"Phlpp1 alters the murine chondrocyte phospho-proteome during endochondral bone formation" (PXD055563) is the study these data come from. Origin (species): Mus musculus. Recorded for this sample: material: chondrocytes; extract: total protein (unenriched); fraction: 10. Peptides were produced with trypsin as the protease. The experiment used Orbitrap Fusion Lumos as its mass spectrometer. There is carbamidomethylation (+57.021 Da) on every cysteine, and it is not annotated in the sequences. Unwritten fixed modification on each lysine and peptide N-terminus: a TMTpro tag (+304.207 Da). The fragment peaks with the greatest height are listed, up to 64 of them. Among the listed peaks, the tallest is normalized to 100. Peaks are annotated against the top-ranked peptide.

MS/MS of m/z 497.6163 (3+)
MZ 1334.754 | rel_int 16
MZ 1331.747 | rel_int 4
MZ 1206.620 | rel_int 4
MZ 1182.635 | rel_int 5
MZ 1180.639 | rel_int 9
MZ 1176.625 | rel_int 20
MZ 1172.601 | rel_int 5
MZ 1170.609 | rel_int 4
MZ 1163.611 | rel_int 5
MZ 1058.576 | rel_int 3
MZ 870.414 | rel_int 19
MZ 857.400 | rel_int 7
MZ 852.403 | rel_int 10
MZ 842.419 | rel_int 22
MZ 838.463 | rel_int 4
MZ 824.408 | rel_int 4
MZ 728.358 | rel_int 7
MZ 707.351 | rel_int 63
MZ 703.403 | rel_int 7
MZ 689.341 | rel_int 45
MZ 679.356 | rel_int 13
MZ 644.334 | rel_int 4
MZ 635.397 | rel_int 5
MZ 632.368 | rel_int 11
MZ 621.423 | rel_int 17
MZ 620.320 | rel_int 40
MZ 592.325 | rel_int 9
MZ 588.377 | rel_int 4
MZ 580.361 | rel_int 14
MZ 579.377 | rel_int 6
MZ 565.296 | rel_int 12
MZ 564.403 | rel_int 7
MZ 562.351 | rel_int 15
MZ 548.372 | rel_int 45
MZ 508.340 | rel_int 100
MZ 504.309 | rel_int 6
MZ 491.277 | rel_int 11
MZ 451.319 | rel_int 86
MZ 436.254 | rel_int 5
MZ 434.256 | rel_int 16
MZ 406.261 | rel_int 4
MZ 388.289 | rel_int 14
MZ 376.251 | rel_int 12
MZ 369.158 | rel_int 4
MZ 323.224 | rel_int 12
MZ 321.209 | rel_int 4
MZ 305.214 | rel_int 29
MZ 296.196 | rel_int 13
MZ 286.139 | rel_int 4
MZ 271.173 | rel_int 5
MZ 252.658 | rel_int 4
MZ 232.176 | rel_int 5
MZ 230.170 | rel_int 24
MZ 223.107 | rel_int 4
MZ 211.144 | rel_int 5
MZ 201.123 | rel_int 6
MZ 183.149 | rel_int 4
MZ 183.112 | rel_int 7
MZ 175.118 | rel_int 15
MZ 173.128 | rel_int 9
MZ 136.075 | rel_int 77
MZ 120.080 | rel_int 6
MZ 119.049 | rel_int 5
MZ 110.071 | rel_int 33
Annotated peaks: 451.32 y1 | 508.34 y2 | 621.42 y3 | 434.26 b1 | 491.28 b2 | 620.32 b3 | 707.35 b4 | 870.41 b5 | 689.34 b4-H2O | 852.40 b5-H2O | 406.26 a1 | 592.33 a3 | 679.36 a4 | 842.42 a5 | 136.08 immonium Y | 305.21 intact tag
Likeliest peptide: EGESYIGK
Reliability: 99%
Modified residues: only the fixed ones | Elemental formula: C54[13C]14H109N11[15N]4O21 | Monoisotopic mass: 1489.8274 Da | Error: -0.2 ppm | Matched intensity: 56% | Bonds covered: 7 of 7 | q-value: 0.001 | Protein match: Tubby-related protein 3 (Tulp3, O88413) | Location: 279-286 | Taxon: Mus musculus | Observed mass: 1489.827 Da